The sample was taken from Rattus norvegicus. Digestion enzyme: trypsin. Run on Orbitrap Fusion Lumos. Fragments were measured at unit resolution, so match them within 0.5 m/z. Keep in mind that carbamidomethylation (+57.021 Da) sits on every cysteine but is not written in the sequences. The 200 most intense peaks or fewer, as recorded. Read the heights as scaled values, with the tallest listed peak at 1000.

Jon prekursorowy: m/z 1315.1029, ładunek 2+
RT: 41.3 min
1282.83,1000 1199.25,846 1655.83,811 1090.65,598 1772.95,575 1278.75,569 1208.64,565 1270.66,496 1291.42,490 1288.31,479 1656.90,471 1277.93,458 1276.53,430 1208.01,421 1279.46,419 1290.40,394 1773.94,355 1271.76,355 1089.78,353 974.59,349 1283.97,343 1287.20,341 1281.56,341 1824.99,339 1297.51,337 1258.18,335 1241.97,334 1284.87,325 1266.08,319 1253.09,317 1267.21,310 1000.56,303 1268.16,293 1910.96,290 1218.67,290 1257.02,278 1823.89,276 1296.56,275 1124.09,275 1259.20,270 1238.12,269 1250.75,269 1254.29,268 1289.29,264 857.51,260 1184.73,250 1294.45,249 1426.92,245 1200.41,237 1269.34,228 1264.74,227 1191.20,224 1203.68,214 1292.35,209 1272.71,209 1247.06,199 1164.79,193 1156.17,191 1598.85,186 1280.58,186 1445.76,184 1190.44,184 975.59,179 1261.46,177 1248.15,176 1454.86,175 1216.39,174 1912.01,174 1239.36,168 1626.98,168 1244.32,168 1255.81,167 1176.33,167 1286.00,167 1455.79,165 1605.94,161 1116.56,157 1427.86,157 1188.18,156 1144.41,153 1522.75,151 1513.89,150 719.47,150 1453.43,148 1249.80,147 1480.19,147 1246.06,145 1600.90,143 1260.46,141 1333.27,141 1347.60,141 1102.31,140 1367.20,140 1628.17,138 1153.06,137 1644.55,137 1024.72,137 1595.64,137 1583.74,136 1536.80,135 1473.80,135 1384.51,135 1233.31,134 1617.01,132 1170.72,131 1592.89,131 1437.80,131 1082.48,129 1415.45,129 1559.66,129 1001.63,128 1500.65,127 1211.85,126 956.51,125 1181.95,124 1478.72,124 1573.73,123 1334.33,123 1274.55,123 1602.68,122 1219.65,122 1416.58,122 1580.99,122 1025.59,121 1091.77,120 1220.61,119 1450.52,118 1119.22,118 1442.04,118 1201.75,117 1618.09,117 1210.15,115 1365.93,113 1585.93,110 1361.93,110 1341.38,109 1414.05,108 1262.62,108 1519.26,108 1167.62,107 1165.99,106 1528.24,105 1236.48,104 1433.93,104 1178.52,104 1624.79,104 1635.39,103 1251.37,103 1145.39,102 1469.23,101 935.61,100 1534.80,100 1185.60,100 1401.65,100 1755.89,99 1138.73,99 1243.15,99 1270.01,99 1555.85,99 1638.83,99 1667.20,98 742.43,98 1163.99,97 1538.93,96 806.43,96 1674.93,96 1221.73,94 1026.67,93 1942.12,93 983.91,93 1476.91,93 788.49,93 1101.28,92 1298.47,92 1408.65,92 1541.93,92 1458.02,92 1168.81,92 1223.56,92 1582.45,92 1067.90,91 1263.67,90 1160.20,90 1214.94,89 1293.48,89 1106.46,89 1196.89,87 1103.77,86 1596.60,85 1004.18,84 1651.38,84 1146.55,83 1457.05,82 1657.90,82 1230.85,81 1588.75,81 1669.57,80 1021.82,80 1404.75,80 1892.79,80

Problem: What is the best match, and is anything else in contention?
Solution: {"TMKETQSPAPLQNSSGDPAEEESPV": "99%"}

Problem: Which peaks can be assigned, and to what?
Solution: 719.47 b6; 788.49 b7-H2O; 806.43 b7; 857.51 y8; 956.51 b9-H2O; 974.59 b9; 975.59 b9 13C; 1116.56 y11; 1167.62 b11-NH3; 1168.81 b11-NH3 13C; 1184.73 b11; 1185.60 b11 13C; 1199.25 y23 2+; 1203.68 y12; 1426.92 b13; 1427.86 b13 13C; 1445.76 y14; 1513.89 b14; 1600.90 b15; 1655.83 y16; 1656.90 y16 13C; 1772.95 b17; 1773.94 b17 13C; 1823.89 y18; 1824.99 y18 13C; 1892.79 y19-H2O; 1910.96 y19; 1912.01 y19 13C

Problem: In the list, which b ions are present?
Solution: b6, b7, b9, b11, b13, b14, b15 and b17.

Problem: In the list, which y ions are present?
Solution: y8, y11, y12, y14, y16, y18, y19 and y23.

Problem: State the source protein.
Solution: Monocarboxylate transporter 1 (Slc16a1, P53987), residues 470 to 494.